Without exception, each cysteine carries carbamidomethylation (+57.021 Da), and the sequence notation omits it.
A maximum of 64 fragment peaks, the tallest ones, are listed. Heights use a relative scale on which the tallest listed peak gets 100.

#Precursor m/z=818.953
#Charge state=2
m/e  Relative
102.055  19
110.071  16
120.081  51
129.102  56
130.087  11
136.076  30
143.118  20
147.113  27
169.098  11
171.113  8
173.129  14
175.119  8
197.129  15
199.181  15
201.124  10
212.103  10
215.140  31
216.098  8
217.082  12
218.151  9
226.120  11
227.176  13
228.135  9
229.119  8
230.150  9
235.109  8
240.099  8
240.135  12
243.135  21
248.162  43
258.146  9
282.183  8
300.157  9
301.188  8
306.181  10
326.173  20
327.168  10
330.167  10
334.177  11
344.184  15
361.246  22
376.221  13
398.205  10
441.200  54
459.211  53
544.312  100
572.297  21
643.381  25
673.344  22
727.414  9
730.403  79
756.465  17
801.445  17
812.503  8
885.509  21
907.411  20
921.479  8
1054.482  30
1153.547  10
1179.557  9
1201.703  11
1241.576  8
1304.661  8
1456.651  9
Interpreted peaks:
147.113,y1 +K
248.162,y2 +T
361.246,y3 +L
216.098,b2 +TN
344.184,b3 +K
459.211,b4 +N(+0.98)
572.297,b5 +L
129.102,y1-H2O
130.087,y1-NH3
230.150,y2-H2O
326.173,b3-H2O
327.168,b3-NH3
441.200,b4-H2O
544.312,a5
102.055,imm. E
120.081,imm. F
Rank 1: TNKN(+0.98)LLTTEFLLTK, 80%; alternatively TN(+0.98)KNLLTTEFLLTK, 10%

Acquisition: The sample was sourced from Borreliella burgdorferi. Conditions of this sample: run type: fraction series; strain: B31-5A4; extract: total proteome, high pH reversed-phase fractionation; fraction: fraction 13.